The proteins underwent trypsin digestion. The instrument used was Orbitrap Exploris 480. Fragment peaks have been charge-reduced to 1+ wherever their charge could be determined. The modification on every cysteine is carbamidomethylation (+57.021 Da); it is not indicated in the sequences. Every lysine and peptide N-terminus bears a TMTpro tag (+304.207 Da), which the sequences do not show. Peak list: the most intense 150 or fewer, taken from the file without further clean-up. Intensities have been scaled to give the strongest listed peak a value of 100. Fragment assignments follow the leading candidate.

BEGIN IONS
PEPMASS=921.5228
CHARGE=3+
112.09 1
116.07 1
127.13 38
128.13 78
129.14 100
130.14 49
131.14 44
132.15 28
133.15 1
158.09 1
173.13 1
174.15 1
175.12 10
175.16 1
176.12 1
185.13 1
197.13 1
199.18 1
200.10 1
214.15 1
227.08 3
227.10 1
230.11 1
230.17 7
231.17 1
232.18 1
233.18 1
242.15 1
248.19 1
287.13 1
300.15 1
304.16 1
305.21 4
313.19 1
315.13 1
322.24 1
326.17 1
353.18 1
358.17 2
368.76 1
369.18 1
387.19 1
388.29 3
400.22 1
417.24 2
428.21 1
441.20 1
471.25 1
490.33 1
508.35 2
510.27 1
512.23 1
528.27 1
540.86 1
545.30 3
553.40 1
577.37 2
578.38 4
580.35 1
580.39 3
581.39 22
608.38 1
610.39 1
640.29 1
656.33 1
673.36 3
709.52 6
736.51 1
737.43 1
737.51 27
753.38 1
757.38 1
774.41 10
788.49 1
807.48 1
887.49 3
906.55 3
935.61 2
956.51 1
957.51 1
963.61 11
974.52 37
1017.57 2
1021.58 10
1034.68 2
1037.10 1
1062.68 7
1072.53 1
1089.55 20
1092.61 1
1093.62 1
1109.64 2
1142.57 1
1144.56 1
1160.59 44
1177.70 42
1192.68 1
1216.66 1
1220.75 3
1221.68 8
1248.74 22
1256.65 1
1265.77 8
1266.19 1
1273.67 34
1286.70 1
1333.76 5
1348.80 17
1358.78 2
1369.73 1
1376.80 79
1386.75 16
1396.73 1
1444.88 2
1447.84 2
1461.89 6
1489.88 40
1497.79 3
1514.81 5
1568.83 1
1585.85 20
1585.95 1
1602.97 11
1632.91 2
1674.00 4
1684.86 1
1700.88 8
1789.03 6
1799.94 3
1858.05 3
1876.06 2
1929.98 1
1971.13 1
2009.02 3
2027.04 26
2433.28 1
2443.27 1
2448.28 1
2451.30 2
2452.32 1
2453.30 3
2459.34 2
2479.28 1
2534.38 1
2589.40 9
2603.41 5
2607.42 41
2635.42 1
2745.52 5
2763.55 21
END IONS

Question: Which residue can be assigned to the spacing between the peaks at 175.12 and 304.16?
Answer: Taking the difference yields 129.04, in agreement with glutamate (E), residue mass 129.04.

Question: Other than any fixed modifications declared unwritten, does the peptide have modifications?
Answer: None to report.

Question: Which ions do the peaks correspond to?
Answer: 175.12 y1, 304.16 y2, 417.24 y3, 545.30 y4, 673.36 y5, 774.41 y6, 887.49 y7, 974.52 y8, 1089.55 y9, 1160.59 y10, 1273.67 y11, 1386.75 y12, 1514.81 y13, 1585.85 y14, 1700.88 y15, 1799.94 y16, 737.51 b1, 963.61 b3, 1062.68 b4, 1177.70 b5, 1248.74 b6, 1376.80 b7, 1489.88 b8, 1602.97 b9, 1674.00 b10, 1789.03 b11, 1876.06 b12, 1109.64 b15++, 158.09 y1-NH3, 287.13 y2-NH3, 400.22 y3-NH3, 528.27 y4-NH3, 656.33 y5-NH3, 757.38 y6-NH3, 956.51 y8-H2O, 1072.53 y9-NH3, 1142.57 y10-H2O, 1256.65 y11-NH3, 1369.73 y12-NH3, 1497.79 y13-NH3, 1568.83 y14-NH3, 2009.02 y18-NH3, 580.35 b5-H2O++, 1358.78 b7-H2O, 1585.95 b9-NH3, 1858.05 b12-H2O, 1971.13 b13-H2O, 1221.68 b17-NH3++, 709.52 a1, 935.61 a3, 1034.68 a4, 1220.75 a6, 1348.80 a7, 1461.89 a8, 185.13 int(IA), 200.10 int(AQ), 214.15 int(QL-CO), 227.10 int(PE), 230.11 int(TQ), 242.15 int(QL), 300.15 int(IAD), 313.19 int(AQL), 315.13 int(DAQ), 326.17 int(PEV), 358.17 int(TQQ), 387.19 int(IADS), 428.21 int(DAQL), 441.20 int(PEVD), 471.25 int(ITQQ), 512.23 int(PEVDA), 640.29 int(PEVDAQ), 112.09 R-NH3 immonium, 305.21 intact tag, 127.13 reporter, 128.13 reporter, 129.14 reporter, 130.14 reporter, 131.14 reporter, 132.15 reporter, 133.15 reporter, 176.12 y1 isotope

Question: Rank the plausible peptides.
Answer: KPEVDAQLIADSITQQLER
Confidence: almost certain
Not ruled out: none

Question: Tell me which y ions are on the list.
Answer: y1, y2, y3, y4, y5, y6, y7, y8, y9, y10, y11, y12, y13, y14, y15 and y16.

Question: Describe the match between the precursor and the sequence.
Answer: That is an error of -0.2 ppm, since the calculated m/z is 921.5230.